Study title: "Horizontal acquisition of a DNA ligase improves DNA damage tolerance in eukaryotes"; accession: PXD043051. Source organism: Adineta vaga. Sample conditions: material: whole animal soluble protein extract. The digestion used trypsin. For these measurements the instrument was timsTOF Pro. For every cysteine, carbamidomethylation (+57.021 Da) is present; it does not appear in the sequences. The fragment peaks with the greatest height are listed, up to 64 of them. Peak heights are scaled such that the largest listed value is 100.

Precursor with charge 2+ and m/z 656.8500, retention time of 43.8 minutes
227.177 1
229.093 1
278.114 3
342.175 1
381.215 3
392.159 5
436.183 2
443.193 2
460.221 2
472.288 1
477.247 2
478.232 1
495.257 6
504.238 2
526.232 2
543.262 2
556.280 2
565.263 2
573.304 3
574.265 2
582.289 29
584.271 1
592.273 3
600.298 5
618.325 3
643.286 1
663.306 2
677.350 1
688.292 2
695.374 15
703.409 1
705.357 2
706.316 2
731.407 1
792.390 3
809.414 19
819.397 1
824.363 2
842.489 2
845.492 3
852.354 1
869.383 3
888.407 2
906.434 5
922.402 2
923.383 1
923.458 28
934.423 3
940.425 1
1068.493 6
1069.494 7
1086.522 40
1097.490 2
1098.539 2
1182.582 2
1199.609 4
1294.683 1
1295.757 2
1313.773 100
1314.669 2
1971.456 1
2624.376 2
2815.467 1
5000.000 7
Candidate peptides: {"LLYNNISNYAK": 0.50, "ILYNNISNYAK": 0.50}
These differ only by I and L, which have the same mass.
Measured neutral mass: 1311.685 Da
Fragment ions, assuming the first: b2 (227.177) | internal NN (229.093) | internal YN (278.114) | internal NNI (342.175) | y3 (381.215) | internal YNN (392.159) | internal SNYA (436.183) | y4-H2O (477.247) | y4-NH3 (478.232) | y4 (495.257) | y5-NH3 (565.263) | y5 (582.289) | b5 (618.325) | y6 (695.374) | b6 (731.407) | y7-NH3 (792.390) | y7 (809.414) | y8-NH3 (906.434) | y8 (923.458) | y9-NH3 (1069.494) | y9 (1086.522) | y10-NH3 (1182.582) | y10 (1199.609)